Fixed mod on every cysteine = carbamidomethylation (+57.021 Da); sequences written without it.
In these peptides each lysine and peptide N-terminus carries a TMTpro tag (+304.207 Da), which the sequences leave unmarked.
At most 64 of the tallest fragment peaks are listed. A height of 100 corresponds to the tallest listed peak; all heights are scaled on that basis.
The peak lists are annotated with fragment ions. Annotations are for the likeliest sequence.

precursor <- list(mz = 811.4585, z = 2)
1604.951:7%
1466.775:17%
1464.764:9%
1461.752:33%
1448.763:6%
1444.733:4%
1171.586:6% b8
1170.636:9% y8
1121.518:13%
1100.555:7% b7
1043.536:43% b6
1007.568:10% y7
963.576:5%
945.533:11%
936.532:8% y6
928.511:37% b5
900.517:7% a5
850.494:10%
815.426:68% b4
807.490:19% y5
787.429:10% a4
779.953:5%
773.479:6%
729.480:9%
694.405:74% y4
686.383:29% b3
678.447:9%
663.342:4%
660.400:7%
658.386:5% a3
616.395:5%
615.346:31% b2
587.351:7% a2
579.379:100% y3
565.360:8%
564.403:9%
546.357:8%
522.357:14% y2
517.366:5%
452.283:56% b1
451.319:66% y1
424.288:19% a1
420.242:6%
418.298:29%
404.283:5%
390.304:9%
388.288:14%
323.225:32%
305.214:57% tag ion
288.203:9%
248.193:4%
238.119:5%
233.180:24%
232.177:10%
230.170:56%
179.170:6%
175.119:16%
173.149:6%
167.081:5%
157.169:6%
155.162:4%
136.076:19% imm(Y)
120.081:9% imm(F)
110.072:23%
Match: FYAEIDGAK (very strong)
Mods: only the fixed ones; Calculated monoisotopic mass: 1620.9009 Da; Bonds covered: 8 of 8; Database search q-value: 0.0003; Protein: Laminin subunit alpha-4 (LAMA4, A0A9F2R0Q6); Position in protein: 563-571

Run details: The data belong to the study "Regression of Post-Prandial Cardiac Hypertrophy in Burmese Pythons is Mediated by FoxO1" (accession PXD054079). Source species: Python bivittatus. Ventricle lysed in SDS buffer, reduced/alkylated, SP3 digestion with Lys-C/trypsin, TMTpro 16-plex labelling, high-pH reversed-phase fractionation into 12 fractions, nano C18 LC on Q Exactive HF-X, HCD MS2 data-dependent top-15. Peptides were generated by digestion with trypsin. The spectra were recorded on Q Exactive HF-X. Fragment m/z values are singly charged equivalents where a charge could be assigned, and as recorded otherwise.